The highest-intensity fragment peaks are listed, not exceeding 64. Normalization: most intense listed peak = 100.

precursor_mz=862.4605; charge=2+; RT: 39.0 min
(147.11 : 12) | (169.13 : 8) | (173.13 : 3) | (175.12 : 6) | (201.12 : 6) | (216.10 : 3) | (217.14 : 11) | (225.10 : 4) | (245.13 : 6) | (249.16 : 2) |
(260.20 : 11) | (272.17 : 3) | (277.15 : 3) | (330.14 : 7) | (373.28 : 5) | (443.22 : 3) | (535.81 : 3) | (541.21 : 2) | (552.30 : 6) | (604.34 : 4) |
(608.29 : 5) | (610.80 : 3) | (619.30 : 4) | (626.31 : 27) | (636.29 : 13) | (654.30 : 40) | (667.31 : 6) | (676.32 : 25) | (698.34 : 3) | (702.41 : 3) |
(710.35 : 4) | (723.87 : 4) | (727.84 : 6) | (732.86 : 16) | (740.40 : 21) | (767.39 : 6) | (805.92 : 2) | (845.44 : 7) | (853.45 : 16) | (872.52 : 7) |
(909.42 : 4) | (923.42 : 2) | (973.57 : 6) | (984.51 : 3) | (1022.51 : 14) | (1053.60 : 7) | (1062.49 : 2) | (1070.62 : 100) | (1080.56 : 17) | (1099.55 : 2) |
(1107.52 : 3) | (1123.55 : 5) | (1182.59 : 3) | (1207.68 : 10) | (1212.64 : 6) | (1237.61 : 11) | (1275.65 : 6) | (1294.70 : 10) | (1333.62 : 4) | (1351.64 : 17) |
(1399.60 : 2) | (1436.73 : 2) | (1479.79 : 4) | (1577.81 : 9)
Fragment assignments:
147.11,y1 +K
260.20,y2 +L
373.28,y3 +L
702.41,y6 +TNN
872.52,y8 +GL
973.57,y9 +T
1070.62,y10 +P
535.81,y10^2
1207.68,y11 +H
604.34,y11^2
1294.70,y12 +S
1479.79,y14 +GQ
740.40,y14^2
805.92,y15^2 +M
245.13,b2 +LM
654.30,b6
909.42,b9 +PTG
1022.51,b10 +L
1123.55,b11 +T
1237.61,b12 +N
619.30,b12^2
1351.64,b13 +N
676.32,b13^2
732.86,b14^2 +L
1577.81,b15 +L
1053.60,y10-NH3
636.29,b6-H2O
610.80,b12-NH3^2
1333.62,b13-H2O
667.31,b13-H2O^2
723.87,b14-H2O^2
217.14,a2
626.31,a6
853.45,precursor-H2O^2
216.10,int(QS)
330.14,int(TNN)
443.22,int(LTNN)
Match: LMGQSHPTGLTNNLLK
Confidence: 0.99
Modifications: none
Molecular formula: C74H126N22O23S
Monoisotopic mass: 1722.9087 Da
Error: -1.3 ppm
Share of listed intensity explained: 78%
Cleavages seen: 14 of 15
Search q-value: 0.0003
Measured neutral mass: 1722.906 Da

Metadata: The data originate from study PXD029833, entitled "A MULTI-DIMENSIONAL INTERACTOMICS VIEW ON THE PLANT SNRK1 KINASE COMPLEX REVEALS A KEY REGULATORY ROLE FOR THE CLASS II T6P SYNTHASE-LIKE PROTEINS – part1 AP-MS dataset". Organism: Arabidopsis thaliana. Enzyme: trypsin.